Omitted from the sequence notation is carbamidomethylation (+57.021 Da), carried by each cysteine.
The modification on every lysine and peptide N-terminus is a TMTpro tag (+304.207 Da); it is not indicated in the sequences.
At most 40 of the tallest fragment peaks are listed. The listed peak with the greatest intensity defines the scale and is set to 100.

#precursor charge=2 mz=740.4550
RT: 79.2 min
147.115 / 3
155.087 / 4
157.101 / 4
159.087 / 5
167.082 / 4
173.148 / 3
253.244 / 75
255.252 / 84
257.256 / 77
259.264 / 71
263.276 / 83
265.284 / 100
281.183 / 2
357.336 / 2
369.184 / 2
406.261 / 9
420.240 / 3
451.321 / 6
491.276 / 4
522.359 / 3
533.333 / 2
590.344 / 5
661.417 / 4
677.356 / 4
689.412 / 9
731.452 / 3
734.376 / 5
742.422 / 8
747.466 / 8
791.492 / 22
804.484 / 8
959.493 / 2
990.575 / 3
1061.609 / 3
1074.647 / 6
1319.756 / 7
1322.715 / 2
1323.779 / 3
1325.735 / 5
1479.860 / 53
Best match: TPSVPSGVK
Match probability: 0.50
Alternatives: something else, probability 0.50
Precursor neutral mass: 1478.895 Da
Labelled peaks: 451.321 [y1]; 791.492 [y5]; 1074.647 [y8]; 406.261 [b1]; 590.344 [b3]; 689.412 [b4]; 661.417 [a4]; 731.452 [p-H2O++]

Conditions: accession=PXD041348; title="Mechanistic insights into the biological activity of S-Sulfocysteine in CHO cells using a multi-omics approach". Taxon: Cricetulus griseus. Sample conditions: run type: fraction series; strain: CHO-K1 GS; material: cells; extract: tryptic peptides, high pH reversed-phase fraction; fraction: fraction 3. Digestion was done with trypsin. The instrument used was timsTOF Pro.